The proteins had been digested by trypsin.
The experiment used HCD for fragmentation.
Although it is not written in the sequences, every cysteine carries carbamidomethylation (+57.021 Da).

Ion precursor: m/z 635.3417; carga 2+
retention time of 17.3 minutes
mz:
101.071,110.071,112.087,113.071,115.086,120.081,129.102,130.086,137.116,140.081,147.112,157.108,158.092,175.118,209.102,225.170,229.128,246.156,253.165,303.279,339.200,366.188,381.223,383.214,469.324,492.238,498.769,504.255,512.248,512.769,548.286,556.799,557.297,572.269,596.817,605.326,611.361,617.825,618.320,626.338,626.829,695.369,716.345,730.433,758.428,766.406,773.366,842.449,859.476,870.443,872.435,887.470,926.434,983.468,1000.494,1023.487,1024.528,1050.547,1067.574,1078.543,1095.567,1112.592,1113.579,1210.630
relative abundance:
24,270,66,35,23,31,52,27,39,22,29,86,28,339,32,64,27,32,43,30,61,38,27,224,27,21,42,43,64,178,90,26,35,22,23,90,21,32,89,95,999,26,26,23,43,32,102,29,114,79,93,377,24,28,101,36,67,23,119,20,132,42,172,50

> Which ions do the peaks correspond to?
175.118 = y1 +R, 246.156 = y2 +A, 383.214 = y3 +H, 716.345 = y6 +GFE, 773.366 = y7 +G, 872.435 = y8 +V, 1000.494 = y9 +Q, 1113.579 = y10 +L, 557.297 = y10^2+, 611.361 = b6, 758.428 = b7 +F, 887.470 = b8 +E, 1024.528 = b9 +H, 512.769 = b9^2+, 1095.567 = b10 +A, 548.286 = b10^2+, 157.108 = y1-H2O, 158.092 = y1-NH3, 229.128 = y2-NH3, 366.188 = y3-NH3, 983.468 = y9-NH3, 492.238 = y9-NH3^2+, 253.165 = b2-NH3, 381.223 = b3-NH3, 870.443 = b8-NH3, 504.255 = b9-NH3^2+, 1078.543 = b10-NH3, 730.433 = a7, 859.476 = a8, 1067.574 = a10, 626.338 = precursor-H2O^2+, 626.829 = precursor-NH3^2+, 209.102 = internal-HA, 101.071 = Q immonium, 110.071 = H immonium, 112.087 = R-NH3 immonium, 120.081 = F immonium

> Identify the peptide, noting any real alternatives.
RLQVGGFEHAR
Probability: 99%

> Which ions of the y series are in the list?
y1, y2, y3, y6, y7, y8, y9 and y10.